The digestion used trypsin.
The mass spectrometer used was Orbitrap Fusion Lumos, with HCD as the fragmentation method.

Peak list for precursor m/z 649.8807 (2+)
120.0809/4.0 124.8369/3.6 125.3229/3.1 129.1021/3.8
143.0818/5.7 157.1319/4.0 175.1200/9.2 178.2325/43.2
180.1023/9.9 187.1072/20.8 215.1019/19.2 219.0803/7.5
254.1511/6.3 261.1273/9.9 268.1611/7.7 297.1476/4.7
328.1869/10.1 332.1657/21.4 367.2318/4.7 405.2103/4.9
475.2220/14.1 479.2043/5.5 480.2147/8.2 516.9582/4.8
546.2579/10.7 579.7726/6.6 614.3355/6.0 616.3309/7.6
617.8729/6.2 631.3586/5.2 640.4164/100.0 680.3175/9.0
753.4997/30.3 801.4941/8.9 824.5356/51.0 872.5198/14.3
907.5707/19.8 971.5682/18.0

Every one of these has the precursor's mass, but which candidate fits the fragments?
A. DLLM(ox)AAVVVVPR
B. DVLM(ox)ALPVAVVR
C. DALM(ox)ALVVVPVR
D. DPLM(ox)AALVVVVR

DVLM(ox)ALPVAVVR (B). Series b and y, matched ions: 1 for A, 9 for B, 1 for C and 1 for D.

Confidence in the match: very strong
Matched peaks: 640.42 y6, 824.54 y8, 753.50 y7, 332.17 int. LM(ox)A, 187.11 a2, 907.57 y9-CH4SO, 215.10 b2, 971.57 y9, 475.22 b4, 546.26 b5, 328.19 b3, 261.13 int. LM(ox), 175.12 y1, 219.08 int. M(ox)A, 367.23 int. PVAV